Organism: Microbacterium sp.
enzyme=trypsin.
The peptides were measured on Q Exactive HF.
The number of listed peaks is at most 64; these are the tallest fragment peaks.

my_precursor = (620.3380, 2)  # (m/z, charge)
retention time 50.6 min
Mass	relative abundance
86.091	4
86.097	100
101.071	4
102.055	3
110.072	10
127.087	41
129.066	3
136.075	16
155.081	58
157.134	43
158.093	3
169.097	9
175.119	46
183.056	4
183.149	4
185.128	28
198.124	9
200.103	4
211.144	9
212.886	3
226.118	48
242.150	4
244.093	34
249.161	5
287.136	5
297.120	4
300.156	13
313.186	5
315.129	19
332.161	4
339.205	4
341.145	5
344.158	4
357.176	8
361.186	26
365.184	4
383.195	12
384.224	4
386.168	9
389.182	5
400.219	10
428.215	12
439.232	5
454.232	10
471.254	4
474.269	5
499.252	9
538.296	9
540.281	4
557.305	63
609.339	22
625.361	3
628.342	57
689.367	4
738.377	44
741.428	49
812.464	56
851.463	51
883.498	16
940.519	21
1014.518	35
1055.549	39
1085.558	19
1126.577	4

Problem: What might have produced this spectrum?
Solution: LADGAALAPLGDR
Conf.: 0.99

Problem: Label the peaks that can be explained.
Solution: 175.119 [y(1) +R], 557.305 [y(5)], 628.342 [y(6) +A], 741.428 [y(7) +L], 812.464 [y(8) +A], 883.498 [y(9) +A], 940.519 [y(10) +G], 1055.549 [y(11) +D], 1126.577 [y(12) +A], 185.128 [b(2) +LA], 300.156 [b(3) +D], 357.176 [b(4) +G], 428.215 [b(5) +A], 499.252 [b(6) +A], 158.093 [y(1)-NH3], 540.281 [y(5)-NH3], 157.134 [a(2)], 400.219 [a(5)], 471.254 [a(6)], 101.071 [int. GA-CO], 129.066 [int. GA], 169.097 [int. AP], 183.149 [int. PL-CO], 200.103 [int. GAA], 211.144 [int. PL], 244.093 [int. ADG], 313.186 [int. GAAL], 315.129 [int. ADGA], 339.205 [int. APLG], 383.195 [int. PLGD], 86.097 [immonium L/I]

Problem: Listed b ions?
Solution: b2, b3, b4, b5 and b6.

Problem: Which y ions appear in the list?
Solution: y1, y5, y6, y7, y8, y9, y10, y11 and y12.

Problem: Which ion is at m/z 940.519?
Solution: The m/z 940.519 peak is y(10), meaning the last 10 residues (GAALAPLGDR), charge 1+.

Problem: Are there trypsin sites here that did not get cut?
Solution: No, none.